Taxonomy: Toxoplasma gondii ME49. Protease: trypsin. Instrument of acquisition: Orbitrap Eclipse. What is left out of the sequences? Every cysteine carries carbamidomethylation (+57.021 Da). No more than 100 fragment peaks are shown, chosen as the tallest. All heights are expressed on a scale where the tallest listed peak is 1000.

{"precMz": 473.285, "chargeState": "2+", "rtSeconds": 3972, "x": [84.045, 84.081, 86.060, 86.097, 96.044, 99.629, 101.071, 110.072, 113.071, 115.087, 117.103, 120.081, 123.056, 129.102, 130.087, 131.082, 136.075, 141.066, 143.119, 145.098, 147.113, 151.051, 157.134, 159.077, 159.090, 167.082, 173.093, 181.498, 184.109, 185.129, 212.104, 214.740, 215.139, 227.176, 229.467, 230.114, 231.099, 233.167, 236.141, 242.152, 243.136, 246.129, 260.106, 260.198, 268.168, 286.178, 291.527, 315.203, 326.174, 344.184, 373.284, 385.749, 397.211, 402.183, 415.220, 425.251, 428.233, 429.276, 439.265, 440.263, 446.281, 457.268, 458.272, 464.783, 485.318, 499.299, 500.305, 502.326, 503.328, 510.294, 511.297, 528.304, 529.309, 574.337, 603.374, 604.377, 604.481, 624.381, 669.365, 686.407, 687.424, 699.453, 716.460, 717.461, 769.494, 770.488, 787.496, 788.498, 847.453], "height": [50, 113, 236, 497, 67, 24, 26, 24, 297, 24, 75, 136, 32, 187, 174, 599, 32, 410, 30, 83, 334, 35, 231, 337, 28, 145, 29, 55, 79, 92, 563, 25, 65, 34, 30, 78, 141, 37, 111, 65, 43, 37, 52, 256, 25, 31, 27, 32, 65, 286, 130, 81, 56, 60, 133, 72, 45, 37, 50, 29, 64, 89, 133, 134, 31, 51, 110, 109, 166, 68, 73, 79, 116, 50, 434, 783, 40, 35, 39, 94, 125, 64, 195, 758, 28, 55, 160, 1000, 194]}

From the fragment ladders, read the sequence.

Precursor (2+) at m/z 473.285: neutral mass 944.555 Da.

y series from the C-terminal end, starting value H2O + H+ (19.018):
y1 147.113: +128.095 = K
y2 260.198: +113.085 = L/I
y3 373.284: +113.086 = L/I
y4 502.326: +129.042 = E
y5 603.374: +101.048 = T
y6 716.460: +113.086 = L/I
y7 787.496: +71.036 = A
Remainder from the last y ion to MH+: 158.07 = perhaps A + S, or G + T (order unknown)

b series from the N-terminal end, starting value H+ (1.007):
b2 159.077: +158.070 = perhaps A + S, or G + T (order unknown)
b3 230.114: +71.037 = A

Together the steps give <158.070>ALTELLK, with each open stretch written as its mass. Leu and Ile weigh the same, so both are written L.

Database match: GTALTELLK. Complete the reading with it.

- GT: calculated 158.069, observed 158.070
The whole peptide comes to 944.554 Da, against 944.555 measured.

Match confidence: confident
Interpreted peaks:
ion	m/z
immonium E-18	84.05
immonium K-17	84.08
immonium L/I	86.10
y1-18	129.10
y1-17	130.09
a2	131.08
b2-18	141.07
y1	147.11
b2	159.08
b3-18	212.10
b3	230.11
y2	260.20
internal TAL-18	268.17
internal TAL	286.18
internal LTE-18	326.17
internal LTE	344.18
y3	373.28
internal ALTE	415.22
internal LTEL	457.27
y4	502.33
y5	603.37
y6	716.46
y7	787.50